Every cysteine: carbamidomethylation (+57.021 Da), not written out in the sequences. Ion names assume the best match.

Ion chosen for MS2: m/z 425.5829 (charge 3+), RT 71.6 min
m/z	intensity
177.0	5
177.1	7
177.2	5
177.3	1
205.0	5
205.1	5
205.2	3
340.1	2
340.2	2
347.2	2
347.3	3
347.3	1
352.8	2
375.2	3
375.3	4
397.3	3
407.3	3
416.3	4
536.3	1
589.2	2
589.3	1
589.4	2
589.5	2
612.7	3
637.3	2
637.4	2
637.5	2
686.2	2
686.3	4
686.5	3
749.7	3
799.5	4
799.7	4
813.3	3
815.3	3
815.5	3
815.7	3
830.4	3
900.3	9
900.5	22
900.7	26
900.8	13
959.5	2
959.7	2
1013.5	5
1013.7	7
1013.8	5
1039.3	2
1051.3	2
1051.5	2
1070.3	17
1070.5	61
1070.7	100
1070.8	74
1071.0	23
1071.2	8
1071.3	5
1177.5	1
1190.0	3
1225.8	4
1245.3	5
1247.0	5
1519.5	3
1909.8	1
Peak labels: y(6) (686.3) | y(7) (799.5) | y(8) (900.7) | y(9) (1013.7) | y(10) (1070.7) | b(2) (205.1) | b(4) (375.3) | b(6) (589.4) | b(9)²⁺ (416.3) | b(9)-H2O²⁺ (407.3) | a(2) (177.1) | a(4) (347.3)
Hits:
#1 GFGITLGNAIRR | 0.75
#2 GFGITLGNALRR | 0.15
The I/L forms fit the peaks equally well.
Observed mass: 1273.727 Da

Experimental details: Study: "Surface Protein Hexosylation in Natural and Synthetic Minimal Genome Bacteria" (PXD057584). Organisms in this study: Mycoplasmoides genitalium G37 and Mycoplasma mycoides subsp. capri str. GM12. The peptides result from digestion with trypsin. Mass spectrometer: LTQ Orbitrap Velos Pro. Low-resolution MS/MS; allow 0.5 m/z on fragment masses.